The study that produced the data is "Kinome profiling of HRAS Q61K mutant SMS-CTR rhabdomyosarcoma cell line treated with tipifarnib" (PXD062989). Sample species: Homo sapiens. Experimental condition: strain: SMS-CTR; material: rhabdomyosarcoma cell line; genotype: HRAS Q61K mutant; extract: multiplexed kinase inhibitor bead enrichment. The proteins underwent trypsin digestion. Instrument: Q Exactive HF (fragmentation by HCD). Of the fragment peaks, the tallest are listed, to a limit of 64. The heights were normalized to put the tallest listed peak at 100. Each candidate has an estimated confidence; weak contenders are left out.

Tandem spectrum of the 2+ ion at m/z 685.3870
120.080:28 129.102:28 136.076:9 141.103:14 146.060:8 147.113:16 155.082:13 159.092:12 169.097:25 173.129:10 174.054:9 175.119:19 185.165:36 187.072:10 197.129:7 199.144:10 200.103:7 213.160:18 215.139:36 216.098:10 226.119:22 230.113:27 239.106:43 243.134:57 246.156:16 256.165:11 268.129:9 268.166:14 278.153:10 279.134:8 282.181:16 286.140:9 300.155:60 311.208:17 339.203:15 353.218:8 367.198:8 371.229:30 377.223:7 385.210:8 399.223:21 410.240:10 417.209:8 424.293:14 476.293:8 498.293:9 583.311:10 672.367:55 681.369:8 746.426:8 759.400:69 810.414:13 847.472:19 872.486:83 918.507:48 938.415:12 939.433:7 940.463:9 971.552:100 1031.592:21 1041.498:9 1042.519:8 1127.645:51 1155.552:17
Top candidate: LEGVVLSPSLEAR
Conf.: 0.99
Molecular formula: C60H104N16O20
Explained intensity: 54%
Bond coverage: 8 of 12
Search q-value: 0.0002
Specificity: one end was not made by the enzyme
Order taken from the database: L1-E2, P8-E11
Annotation: y9 971.552; y8 872.486; y7 759.400; b3 300.155; b2 243.134; y6 672.367; y11 1127.645; int. VL-CO 185.165; a2 215.139; a4 371.229; b4 399.223; y1 175.119; int. VL 213.160; y2 246.156; int. GVV 256.165; int. EG 187.072; int. VV 199.144; int. EGV 286.140; int. EGV-H2O 268.129; b5 498.293; int. EGVV 385.210